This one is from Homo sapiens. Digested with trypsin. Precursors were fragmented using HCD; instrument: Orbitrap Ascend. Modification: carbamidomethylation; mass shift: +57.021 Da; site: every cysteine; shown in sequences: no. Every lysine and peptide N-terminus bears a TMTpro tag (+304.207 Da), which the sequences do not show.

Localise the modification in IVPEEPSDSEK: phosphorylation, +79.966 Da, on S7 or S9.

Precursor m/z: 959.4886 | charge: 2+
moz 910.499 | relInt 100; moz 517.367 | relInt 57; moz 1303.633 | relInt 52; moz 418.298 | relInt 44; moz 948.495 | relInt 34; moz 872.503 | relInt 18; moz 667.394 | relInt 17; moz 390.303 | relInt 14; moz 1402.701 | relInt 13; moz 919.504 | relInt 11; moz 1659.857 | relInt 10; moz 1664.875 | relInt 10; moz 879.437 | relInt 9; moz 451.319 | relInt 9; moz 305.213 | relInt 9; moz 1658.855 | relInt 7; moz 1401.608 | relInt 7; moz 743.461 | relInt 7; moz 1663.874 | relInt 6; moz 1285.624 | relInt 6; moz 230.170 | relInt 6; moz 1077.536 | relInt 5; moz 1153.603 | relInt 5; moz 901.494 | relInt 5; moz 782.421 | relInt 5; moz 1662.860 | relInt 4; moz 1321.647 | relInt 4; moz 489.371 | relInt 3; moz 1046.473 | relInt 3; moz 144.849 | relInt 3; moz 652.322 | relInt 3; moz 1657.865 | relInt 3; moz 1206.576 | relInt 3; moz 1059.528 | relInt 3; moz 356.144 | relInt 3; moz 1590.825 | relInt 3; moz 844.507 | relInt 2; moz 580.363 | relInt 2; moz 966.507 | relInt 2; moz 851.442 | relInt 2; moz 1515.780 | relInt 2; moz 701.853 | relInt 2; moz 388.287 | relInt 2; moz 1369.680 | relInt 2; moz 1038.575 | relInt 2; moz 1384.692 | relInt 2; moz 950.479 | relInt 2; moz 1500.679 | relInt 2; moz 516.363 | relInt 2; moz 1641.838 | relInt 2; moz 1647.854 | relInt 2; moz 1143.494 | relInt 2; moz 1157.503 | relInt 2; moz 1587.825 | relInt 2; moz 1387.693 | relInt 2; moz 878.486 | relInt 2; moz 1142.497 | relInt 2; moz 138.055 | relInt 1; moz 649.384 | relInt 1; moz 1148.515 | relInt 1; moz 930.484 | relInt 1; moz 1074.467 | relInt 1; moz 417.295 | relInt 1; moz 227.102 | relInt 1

Ion evidence (y3 at 667.394 and y4 at 782.421) fits S7, not S9. Position of the modification: S7. Written out: IVPEEPS[+79.9663]DSEK.

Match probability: 99%
Peak identities: 227.10 = int PE, 305.21 = cleaved tag, 356.14 = int PEE, 390.30 = a1, 418.30 = b1, 451.32 = y1, 489.37 = a2, 517.37 = b2, 580.36 = y2, 649.38 = y3-H2O, 652.32 = y9-H3PO4^2, 667.39 = y3, 701.85 = y10-H3PO4^2, 743.46 = b4, 782.42 = y4, 844.51 = a5, 851.44 = y5-H3PO4, 872.50 = b5, 910.50 = prec-H3PO4^2, 948.50 = y6-H3PO4, 950.48 = prec-H2O^2, 1038.58 = b7-H3PO4, 1046.47 = y6, 1077.54 = y7-H3PO4, 1153.60 = b8-H3PO4, 1157.50 = y7-H2O, 1206.58 = y8-H3PO4, 1303.63 = y9-H3PO4, 1369.68 = b10-H3PO4, 1401.61 = y9, 1402.70 = y10-H3PO4, 1500.68 = y10